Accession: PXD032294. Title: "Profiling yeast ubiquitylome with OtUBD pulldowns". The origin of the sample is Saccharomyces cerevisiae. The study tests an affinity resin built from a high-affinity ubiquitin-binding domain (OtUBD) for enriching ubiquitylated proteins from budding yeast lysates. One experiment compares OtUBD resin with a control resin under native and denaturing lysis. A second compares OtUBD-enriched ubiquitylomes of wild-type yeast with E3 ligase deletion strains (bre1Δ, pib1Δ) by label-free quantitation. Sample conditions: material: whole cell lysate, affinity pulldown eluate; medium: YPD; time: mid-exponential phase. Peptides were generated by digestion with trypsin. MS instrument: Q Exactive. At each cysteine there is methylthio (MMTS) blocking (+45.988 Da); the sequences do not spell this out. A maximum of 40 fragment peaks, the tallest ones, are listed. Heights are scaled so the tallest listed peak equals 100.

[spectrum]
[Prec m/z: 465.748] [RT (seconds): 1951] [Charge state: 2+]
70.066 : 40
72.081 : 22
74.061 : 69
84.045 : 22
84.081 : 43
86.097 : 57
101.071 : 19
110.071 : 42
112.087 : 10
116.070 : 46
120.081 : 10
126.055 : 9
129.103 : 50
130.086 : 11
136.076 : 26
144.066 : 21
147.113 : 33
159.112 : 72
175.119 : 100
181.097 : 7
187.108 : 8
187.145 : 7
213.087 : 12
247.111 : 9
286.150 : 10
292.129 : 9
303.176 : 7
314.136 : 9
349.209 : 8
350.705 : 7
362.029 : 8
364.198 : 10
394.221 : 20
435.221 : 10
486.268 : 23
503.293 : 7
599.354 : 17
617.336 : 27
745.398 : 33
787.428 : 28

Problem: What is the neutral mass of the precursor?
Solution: Result 929.481 Da; calc: (m/z − 1.00728) × 2.

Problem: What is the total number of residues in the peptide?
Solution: Number of residues: 8.

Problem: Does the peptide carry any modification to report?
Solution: Yes. Reportable: acetylation on the N-terminus.

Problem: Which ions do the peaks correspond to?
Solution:
147.113 y1 +K
349.209 y3 +TT
486.268 y4 +H
599.354 y5 +L
350.705 y6(2+) +T
787.428 y7 +S
394.221 y7(2+)
144.066 b1 +(ac)-T
129.103 y1-H2O
130.086 y1-NH3
213.087 b2-H2O
314.136 b3-H2O
116.070 a1
74.061 imm. T
84.081 imm. K-NH3
86.097 imm. L/I
110.071 imm. H

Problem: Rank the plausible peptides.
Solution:
1. (ac)-TSTLHTTK (99%)

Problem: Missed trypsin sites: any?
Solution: No, none.

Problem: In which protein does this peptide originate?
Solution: Putative pyridoxal kinase BUD17 (BUD17, P53727), residues 2 to 9.